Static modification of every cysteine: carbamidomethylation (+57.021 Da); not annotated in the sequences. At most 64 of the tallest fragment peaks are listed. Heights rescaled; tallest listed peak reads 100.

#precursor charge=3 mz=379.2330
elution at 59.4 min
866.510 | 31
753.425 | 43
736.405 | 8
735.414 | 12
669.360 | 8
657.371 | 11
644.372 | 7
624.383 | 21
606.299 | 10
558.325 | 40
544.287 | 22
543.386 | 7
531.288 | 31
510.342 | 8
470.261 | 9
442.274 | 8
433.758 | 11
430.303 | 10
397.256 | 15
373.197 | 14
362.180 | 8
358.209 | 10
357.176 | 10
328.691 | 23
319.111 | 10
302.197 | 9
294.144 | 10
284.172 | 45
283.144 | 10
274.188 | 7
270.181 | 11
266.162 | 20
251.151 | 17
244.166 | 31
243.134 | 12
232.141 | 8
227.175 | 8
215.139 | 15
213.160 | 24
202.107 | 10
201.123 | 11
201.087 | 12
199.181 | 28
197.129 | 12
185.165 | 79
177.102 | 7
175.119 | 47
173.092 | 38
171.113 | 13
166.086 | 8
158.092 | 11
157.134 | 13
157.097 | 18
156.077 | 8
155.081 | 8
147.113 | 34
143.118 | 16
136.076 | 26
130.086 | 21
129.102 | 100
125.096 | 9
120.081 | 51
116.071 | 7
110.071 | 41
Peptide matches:
  IGVIENLLHK: 99%
Modifications: none
Chemical formula: C52H90N14O14
Calculated monoisotopic mass: 1134.6761 Da
Precursor mass error: +0.9 ppm
Explained intensity: 38%
Observed mass: 1134.677 Da
Order taken from the database: I1-G2
Identified fragments: 147.113 is y1 | 284.172 is y2 | 397.256 is y3 | 510.342 is y4 | 624.383 is y5 | 753.425 is y6 | 866.510 is y7 | 433.758 is y7^2 | 171.113 is b2 | 270.181 is b3 | 129.102 is y1-H2O | 130.086 is y1-NH3 | 266.162 is y2-H2O | 735.414 is y6-H2O | 736.405 is y6-NH3 | 143.118 is a2 | 357.176 is IEN internal | 470.261 is IENL internal | 110.071 is imm H

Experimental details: Digestion was done with trypsin. Fragmentation was carried out by HCD, with Orbitrap Exploris 480 as the instrument.